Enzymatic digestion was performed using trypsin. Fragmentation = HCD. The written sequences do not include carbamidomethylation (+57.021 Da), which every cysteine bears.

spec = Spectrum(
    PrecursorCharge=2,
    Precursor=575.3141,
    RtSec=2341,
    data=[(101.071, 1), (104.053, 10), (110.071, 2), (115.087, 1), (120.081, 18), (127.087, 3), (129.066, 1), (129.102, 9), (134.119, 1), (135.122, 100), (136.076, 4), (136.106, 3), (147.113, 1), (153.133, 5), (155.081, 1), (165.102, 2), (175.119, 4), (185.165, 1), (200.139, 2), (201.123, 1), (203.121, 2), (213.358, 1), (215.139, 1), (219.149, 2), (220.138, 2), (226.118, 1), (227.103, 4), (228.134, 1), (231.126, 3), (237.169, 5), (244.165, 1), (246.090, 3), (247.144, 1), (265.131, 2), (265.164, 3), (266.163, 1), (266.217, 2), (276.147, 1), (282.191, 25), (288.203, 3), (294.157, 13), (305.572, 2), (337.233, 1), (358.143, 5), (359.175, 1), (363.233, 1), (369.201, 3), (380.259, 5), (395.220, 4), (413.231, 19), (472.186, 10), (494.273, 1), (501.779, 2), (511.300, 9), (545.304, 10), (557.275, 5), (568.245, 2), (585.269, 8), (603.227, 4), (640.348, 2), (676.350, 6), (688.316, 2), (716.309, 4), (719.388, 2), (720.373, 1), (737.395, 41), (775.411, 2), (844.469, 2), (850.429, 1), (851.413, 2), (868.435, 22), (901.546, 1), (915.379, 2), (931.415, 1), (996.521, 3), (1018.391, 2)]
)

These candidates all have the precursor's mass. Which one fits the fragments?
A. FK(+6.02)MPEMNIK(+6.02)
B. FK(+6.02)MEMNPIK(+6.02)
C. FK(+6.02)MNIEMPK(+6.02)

Answer: A
Ion types: b and y; matched: 11 for A, 8 for B and 8 for C.

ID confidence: very high
Interpreted peaks: 153.133 (y1) | 266.217 (y2) | 380.259 (y3) | 511.300 (y4) | 640.348 (y5) | 737.395 (y6) | 369.201 (y6++) | 868.435 (y7) | 501.779 (y8++) | 282.191 (b2) | 413.231 (b3) | 135.122 (y1-H2O) | 136.106 (y1-NH3) | 363.233 (y3-NH3) | 494.273 (y4-NH3) | 719.388 (y6-H2O) | 720.373 (y6-NH3) | 850.429 (y7-H2O) | 851.413 (y7-NH3) | 265.164 (b2-NH3) | 395.220 (b3-H2O) | 200.139 (int. NI-CO) | 227.103 (int. PE) | 228.134 (int. NI) | 246.090 (int. MN) | 266.163 (int. K(+6.02)M) | 358.143 (int. MPE) | 359.175 (int. MNI) | 472.186 (int. PEMN) | 585.269 (int. PEMNI) | 104.053 (immonium M) | 120.081 (immonium F)